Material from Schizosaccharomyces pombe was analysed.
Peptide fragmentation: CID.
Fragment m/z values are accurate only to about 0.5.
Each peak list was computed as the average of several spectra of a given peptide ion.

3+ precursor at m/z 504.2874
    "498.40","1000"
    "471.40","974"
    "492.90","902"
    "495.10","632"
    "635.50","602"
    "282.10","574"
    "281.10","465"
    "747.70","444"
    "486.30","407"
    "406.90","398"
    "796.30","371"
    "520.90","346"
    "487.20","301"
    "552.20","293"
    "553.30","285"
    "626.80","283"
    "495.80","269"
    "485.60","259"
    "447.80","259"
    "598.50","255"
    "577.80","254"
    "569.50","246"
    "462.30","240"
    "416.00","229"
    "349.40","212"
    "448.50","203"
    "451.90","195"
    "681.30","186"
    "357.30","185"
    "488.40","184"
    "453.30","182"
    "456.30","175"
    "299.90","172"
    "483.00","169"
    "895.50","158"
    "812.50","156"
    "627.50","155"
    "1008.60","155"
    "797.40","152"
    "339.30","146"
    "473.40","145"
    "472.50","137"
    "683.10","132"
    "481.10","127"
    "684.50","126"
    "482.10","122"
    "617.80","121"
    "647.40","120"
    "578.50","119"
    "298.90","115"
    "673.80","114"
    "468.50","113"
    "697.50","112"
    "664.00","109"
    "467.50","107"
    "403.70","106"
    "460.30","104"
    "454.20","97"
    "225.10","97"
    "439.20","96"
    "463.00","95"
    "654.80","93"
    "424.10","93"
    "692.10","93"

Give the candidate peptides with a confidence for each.
QLDNVEDVLKPLK (confidence 99%)

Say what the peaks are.
339.30 b3-H2O or y3-H2O | 349.40 y6^2 | 357.30 y3 or b3 | 406.90 y7^2 | 448.50 b8-H2O^2 | 453.30 b4-H2O | 467.50 y4-H2O | 468.50 y4-NH3 | 471.40 b4 or y8^2 | 485.60 y4 | 498.40 prec-H2O^3 | 520.90 y9^2 | 577.80 b10^2 or y10^2 | 598.50 y5 | 626.80 b11^2 or y11-H2O^2 | 635.50 y11^2 | 683.10 b12^2 or y12-H2O^2 | 692.10 y12^2 | 697.50 y6 | 812.50 y7

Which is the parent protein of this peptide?
Exosome complex protein C1739.07 (SPCC1739.07, O74469), residues 15 to 27.

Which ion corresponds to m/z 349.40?
You are looking at y6^2 at m/z 349.40, which corresponds to the last 6 residues (VLKPLK), charge 2+.